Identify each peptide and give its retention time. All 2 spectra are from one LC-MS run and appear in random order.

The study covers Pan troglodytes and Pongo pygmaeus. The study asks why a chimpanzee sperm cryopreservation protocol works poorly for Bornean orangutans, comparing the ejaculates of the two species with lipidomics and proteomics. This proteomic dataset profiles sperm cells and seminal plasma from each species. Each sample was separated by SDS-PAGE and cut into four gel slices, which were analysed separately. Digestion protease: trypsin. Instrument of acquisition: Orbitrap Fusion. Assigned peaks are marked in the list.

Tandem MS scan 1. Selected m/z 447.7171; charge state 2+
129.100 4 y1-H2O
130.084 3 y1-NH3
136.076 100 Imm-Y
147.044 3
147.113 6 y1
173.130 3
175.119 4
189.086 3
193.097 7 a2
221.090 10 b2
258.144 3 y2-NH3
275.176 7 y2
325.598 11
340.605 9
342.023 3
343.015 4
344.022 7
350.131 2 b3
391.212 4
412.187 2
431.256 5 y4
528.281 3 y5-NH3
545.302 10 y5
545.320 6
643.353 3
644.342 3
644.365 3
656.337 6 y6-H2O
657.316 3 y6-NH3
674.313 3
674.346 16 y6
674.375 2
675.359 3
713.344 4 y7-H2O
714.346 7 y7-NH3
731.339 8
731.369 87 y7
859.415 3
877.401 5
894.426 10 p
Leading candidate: YGENGVQK
Match probability: 0.99
RT (min): 23.9

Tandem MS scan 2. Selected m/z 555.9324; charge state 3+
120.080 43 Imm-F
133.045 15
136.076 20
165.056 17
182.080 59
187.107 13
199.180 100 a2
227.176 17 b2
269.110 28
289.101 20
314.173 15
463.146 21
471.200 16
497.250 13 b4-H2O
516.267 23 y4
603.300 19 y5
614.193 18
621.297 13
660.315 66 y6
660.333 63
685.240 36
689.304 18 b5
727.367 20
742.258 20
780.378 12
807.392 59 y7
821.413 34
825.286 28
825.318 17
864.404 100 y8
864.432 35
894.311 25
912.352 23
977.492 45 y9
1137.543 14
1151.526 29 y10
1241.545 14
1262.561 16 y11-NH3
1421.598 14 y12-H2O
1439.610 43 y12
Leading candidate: LLC(+57.02)QC(+71.04)LGFGSGHFR
Match probability: 0.90
RT (min): 45.9